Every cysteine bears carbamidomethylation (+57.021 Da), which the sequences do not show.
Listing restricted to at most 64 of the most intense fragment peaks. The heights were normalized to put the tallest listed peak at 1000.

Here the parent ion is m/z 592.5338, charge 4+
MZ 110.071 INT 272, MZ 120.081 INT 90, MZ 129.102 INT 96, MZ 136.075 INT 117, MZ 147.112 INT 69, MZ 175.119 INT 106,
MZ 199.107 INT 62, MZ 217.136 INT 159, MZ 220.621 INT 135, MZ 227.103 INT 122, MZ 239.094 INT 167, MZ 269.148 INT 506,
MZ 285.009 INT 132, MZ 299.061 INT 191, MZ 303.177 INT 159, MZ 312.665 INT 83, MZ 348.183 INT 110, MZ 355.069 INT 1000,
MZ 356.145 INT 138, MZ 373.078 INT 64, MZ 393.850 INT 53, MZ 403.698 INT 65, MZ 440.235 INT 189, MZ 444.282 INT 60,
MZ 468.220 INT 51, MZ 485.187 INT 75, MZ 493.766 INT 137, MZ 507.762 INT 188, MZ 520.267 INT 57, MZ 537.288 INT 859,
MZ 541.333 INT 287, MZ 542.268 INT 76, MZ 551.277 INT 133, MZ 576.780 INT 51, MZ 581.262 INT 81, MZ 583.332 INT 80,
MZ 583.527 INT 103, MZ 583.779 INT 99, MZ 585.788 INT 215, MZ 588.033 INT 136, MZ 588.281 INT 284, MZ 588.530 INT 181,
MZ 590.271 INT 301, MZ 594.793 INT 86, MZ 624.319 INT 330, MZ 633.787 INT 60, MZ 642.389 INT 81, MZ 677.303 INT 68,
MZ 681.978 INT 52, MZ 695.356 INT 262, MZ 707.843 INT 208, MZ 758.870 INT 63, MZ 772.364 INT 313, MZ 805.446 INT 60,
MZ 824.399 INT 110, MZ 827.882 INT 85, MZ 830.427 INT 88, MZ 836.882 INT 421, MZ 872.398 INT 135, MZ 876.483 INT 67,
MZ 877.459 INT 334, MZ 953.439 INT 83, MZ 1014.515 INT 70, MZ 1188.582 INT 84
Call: MLFRLSEHSSPEEEASPHQR
Estimated confidence: high, 99%
Molecular formula: C100H155N31O34S; Calculated monoisotopic mass: 2366.1073 Da; Bond coverage: 12 of 19; Species: Homo sapiens; Order not fixed by the main ion series: M1-E7, P11-E12
Peak annotations: 110.071 [immonium H]; 120.081 [immonium F]; 175.119 [y1]; 199.107 [int. PE-CO]; 217.136 [a2]; 220.621 [y3²⁺]; 227.103 [int. PE]; 269.148 [y4²⁺]; 303.177 [y2]; 312.665 [y5²⁺]; 348.183 [y6²⁺]; 356.145 [int. PEE]; 393.850 [y10³⁺]; 403.698 [y7-H2O²⁺]; 440.235 [y3]; 468.220 [y8-H2O²⁺]; 485.187 [int. PEEE]; 507.762 [b8²⁺]; 537.288 [y4]; 542.268 [b9-H2O²⁺]; 551.277 [b9²⁺]; 581.262 [y10-H2O²⁺]; 585.788 [b10-H2O²⁺]; 588.033 [precursor-H2O⁴⁺]; 588.281 [precursor-NH3⁴⁺]; 588.530 [precursor-NH3⁴⁺ isotope]; 590.271 [y10²⁺]; 594.793 [b10²⁺]; 624.319 [y5]; 633.787 [y11²⁺]; 677.303 [y12²⁺]; 695.356 [y6]; 707.843 [b12²⁺]; 772.364 [b13²⁺]; 824.399 [y7]; 827.882 [b14-H2O²⁺]; 836.882 [b14²⁺]; 872.398 [b15²⁺]; 877.459 [b7]; 953.439 [y8]; 1014.515 [b8]; 1188.582 [b10]

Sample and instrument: The sample originates from Homo sapiens. Fragmentation was carried out by HCD.